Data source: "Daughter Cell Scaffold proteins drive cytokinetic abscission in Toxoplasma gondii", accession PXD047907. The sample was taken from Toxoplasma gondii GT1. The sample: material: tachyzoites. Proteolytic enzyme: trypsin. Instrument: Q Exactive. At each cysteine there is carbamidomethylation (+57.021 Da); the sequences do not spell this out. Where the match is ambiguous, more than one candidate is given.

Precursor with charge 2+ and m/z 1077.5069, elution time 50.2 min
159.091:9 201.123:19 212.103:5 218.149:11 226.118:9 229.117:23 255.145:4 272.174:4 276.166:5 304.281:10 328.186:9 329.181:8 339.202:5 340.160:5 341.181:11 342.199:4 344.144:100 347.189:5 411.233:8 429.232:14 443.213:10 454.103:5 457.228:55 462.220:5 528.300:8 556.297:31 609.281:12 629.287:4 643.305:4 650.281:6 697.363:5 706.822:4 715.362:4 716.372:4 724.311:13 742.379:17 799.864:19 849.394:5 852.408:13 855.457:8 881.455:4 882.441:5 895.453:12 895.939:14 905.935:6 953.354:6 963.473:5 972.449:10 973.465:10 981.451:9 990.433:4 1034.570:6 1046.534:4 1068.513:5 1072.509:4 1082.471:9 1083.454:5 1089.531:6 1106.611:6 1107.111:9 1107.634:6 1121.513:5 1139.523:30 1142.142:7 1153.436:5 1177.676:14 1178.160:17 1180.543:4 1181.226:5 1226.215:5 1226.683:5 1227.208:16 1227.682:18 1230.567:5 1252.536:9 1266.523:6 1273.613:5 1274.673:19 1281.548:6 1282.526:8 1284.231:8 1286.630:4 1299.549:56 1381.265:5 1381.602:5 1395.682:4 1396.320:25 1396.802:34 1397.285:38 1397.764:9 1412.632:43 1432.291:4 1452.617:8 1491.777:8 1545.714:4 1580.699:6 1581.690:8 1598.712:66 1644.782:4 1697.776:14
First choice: DLDLVWLCGTEKDFDEAK
Chance of being right: 0.99
Error: +0.3 ppm; Explained intensity: 56%; Protein match: Protein disulfide-isomerase (TGGT1_211680, A0A125YQI9); Neutral mass: 2152.999 Da
Assignments:
* 218.149 = y2 +AK
* 347.189 = y3 +E
* 462.220 = y4 +D
* 609.281 = y5 +F
* 724.311 = y6 +D
* 852.408 = y7 +K
* 981.451 = y8 +E
* 1139.523 = y10 +GT
* 1299.549 = y11 +C
* 650.281 = y11++
* 1412.632 = y12 +L
* 706.822 = y12++
* 1598.712 = y13 +W
* 799.864 = y13++
* 1697.776 = y14 +V
* 849.394 = y14++
* 905.935 = y15++ +L
* 229.117 = b2 +DL
* 344.144 = b3 +D
* 457.228 = b4 +L
* 556.297 = b5 +V
* 742.379 = b6 +W
* 855.457 = b7 +L
* 1072.509 = b9 +CG
* 1545.714 = b13
* 329.181 = y3-H2O
* 1121.513 = y10-H2O
* 1281.548 = y11-H2O
* 1282.526 = y11-NH3
* 1580.699 = y13-H2O
* 1581.690 = y13-NH3
* 201.123 = a2
* 429.232 = a4
* 528.300 = a5
* 1068.513 = precursor-H2O++
* 328.186 = internal DLV
* 342.199 = internal LDL
* 159.091 = W immonium